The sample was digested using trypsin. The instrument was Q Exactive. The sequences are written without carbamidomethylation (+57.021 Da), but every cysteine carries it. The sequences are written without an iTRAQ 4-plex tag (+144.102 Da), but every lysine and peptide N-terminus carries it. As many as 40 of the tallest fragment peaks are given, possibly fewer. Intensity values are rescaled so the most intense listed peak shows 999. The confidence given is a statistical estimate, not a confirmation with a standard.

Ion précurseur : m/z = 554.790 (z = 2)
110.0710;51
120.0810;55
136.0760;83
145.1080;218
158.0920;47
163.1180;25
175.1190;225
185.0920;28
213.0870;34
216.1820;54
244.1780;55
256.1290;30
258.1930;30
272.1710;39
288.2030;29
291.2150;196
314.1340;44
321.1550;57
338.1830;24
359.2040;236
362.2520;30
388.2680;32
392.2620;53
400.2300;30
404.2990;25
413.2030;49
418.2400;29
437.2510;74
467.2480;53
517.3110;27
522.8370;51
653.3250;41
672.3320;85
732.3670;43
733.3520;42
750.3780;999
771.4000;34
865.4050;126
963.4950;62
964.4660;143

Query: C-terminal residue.
Arginine, symbol R.

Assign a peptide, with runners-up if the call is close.
VDPSEVYR (prob. 0.99)

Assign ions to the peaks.
175.1190	y(1)
338.1830	y(2)
437.2510	y(3)
653.3250	y(5)
750.3780	y(6)
865.4050	y(7)
244.1780	b(1)
359.2040	b(2)
672.3320	b(5)
771.4000	b(6)
158.0920	y(1)-NH3
321.1550	y(2)-NH3
732.3670	y(6)-H2O
733.3520	y(6)-NH3
216.1820	a(1)
185.0920	int(PS)
213.0870	int(DP)
314.1340	int(PSE)
413.2030	int(PSEV)
136.0760	immonium Y
145.1080	intact tag

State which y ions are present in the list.
y1, y2, y3, y5, y6 and y7.